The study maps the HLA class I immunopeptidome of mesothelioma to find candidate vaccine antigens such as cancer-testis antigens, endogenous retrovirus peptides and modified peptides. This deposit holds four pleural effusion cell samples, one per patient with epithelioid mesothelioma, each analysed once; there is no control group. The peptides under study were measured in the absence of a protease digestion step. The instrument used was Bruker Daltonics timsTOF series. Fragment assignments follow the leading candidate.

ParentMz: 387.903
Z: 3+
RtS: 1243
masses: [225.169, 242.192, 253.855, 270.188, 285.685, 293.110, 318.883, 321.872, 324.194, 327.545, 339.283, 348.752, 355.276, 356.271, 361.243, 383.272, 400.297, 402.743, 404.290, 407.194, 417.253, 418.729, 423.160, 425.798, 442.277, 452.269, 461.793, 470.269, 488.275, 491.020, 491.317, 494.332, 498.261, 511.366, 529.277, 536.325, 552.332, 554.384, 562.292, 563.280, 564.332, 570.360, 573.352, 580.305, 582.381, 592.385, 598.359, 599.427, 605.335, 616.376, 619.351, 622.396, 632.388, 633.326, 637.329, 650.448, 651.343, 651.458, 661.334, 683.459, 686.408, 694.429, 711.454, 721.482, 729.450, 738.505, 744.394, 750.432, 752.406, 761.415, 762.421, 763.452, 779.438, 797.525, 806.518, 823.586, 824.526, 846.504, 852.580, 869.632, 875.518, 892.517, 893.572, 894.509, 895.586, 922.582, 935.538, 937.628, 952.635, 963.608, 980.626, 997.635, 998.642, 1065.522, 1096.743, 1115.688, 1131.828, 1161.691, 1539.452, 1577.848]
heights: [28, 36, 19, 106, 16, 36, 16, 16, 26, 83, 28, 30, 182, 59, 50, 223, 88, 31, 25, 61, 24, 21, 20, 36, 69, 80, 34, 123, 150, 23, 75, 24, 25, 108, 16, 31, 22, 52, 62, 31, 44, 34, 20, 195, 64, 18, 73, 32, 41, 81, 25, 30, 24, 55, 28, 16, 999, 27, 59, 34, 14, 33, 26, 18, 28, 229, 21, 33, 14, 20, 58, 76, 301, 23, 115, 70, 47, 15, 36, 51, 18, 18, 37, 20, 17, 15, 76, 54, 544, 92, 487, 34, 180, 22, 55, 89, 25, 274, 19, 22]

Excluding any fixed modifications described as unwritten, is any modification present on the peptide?
No reportable modification.

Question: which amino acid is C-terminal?
Tyrosine, i.e. Y.

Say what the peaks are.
{"y4": 580.305, "y5": 651.343, "y6": 779.438, "y7": 892.517, "b2": 270.188, "b3": 383.272, "b4": 511.366, "b6": 738.505, "b8": 980.626, "y2-18": 293.110, "y4-18": 562.292, "y4-17": 563.280, "y5-18": 633.326, "y6-18": 761.415, "y6-17": 762.421, "b4-17": 494.332, "b6-17": 721.482, "b6-17^2+": 361.243, "b8-17": 963.608, "a2": 242.192, "a3": 355.276, "a8": 952.635, "parent": 1161.691, "ARLE internal": 470.269}

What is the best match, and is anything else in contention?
{"RILKARLEY": "99%"}

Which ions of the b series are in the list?
b2, b3, b4, b6 and b8.

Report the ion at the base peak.
At m/z 651.343 the ion is y5, which denotes the last 5 residues (ARLEY), charge 1+.